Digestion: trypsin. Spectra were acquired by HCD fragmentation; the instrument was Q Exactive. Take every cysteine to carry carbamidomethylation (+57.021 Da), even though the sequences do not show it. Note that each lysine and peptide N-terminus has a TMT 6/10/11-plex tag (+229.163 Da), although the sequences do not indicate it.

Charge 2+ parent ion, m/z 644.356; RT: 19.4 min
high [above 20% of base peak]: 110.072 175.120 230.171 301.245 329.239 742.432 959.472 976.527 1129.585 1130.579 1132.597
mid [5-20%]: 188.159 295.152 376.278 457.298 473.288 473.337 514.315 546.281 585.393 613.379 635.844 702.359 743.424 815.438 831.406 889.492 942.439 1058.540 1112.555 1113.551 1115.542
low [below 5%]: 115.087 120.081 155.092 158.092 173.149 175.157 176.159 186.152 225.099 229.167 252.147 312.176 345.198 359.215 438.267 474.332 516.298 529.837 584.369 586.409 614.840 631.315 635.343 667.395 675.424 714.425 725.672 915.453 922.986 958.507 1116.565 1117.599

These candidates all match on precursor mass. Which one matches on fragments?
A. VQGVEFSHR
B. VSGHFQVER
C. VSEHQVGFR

Candidate A. In terms of matched b and y ions, the counts are 12 for A, 4 for B and 3 for C.

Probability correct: 0.99
Ions assigned:
m/z 110.072: imm(H)
m/z 120.081: imm(F)
m/z 158.092: y1-NH3
m/z 175.120: y1
m/z 225.099: SH internal
m/z 230.171: intact tag
m/z 295.152: y2-NH3
m/z 301.245: a1
m/z 312.176: y2
m/z 329.239: b1
m/z 457.298: b2
m/z 514.315: b3
m/z 546.281: y4
m/z 585.393: a4
m/z 613.379: b4
m/z 635.343: parent-H2O++
m/z 635.844: parent-NH3++
m/z 742.432: b5
m/z 831.406: y7
m/z 889.492: b6
m/z 942.439: y8-NH3
m/z 958.507: b7-H2O
m/z 959.472: y8
m/z 976.527: b7